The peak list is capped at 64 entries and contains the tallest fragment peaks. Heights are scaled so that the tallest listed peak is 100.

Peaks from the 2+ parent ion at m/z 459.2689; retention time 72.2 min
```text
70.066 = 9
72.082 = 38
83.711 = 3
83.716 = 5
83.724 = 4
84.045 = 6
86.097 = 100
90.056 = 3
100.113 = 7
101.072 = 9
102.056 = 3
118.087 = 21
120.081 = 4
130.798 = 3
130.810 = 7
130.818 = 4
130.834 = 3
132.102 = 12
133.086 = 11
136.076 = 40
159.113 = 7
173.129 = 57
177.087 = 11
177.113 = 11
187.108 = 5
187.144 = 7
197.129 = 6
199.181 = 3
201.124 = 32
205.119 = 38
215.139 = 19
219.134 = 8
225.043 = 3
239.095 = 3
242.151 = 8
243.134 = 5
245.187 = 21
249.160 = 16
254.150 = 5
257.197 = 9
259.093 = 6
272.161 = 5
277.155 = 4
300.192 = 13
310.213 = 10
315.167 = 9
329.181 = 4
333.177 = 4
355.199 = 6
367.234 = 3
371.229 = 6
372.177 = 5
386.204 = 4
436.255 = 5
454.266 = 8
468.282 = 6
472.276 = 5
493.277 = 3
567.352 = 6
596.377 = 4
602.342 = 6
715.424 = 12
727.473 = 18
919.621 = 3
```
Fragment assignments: 118.087 y1 +V, 205.119 y2 +S, 333.177 y3 +Q, 201.124 b2 +SL, 300.192 b3 +V, 371.229 b4 +A, 472.276 b5 +T, 187.108 y2-18, 315.167 y3-18, 454.266 b5-18, 567.352 b6-18, 173.129 a2, 187.144 internal-TL-28, 197.129 internal-TL-18, 215.139 internal-TL, 242.151 internal-LQ, 254.150 internal-VAT-18, 272.161 internal-VAT, 329.181 internal-LQS, 72.082 V immonium, 84.045 Q-17 immonium, 86.097 L/I immonium, 101.072 Q immonium
Sequence: SLVATLQSV 0.99
Precursor error: +0.3 ppm | Bonds covered: 7 of 8 | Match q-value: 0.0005 | Source protein: Interferon alpha-inducible protein 27-like protein 2 (IFI27L2, Q9H2X8) | Residues the ladder does not order: S1-L2

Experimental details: This sample is of Homo sapiens origin. Recorded for this sample: material: lung tumor tissue; clinical group: non-small cell lung carcinoma; extract: MHC class I immunoprecipitation (W6/32), eluted peptides. Enzyme field: none; sample not digested. The peptides were measured on orbitrap.